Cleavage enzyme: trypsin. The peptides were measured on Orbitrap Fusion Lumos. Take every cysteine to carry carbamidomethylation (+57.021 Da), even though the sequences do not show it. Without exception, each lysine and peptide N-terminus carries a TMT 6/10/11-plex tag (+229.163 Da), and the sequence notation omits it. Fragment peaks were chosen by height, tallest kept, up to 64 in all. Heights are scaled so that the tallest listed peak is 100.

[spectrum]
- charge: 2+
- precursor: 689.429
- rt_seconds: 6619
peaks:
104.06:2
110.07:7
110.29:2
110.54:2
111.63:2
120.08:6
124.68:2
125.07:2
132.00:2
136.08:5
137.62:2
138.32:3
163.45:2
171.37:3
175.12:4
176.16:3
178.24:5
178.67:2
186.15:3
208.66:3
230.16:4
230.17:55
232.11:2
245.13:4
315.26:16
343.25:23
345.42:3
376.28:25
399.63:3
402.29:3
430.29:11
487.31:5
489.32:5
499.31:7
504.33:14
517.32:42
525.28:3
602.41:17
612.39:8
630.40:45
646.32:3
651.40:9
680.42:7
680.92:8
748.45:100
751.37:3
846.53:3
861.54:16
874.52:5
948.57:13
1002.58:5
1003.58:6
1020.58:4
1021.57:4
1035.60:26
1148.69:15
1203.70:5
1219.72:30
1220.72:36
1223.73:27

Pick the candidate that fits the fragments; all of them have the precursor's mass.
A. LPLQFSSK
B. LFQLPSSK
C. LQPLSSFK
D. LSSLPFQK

Option D: LSSLPFQK. Count the b and y ions that match: 4 for A, 4 for B, 4 for C and 13 for D.

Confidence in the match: 0.99
Peaks accounted for:
748.45  y4
230.17  intact tag
630.40  b4
517.32  b3
1035.60  y7
376.28  y1
343.25  b1
602.41  a4
315.26  a1
861.54  y5
504.33  y2
948.57  y6
430.29  b2
651.40  y3
680.92  p-NH3++
612.39  b4-H2O
680.42  p-H2O++
499.31  b3-H2O
1003.58  b7 M+1
120.08  imm(F)
1002.58  b7
487.31  y2-NH3
489.32  a3
874.52  b6
245.13  PF internal
846.53  a6
402.29  a2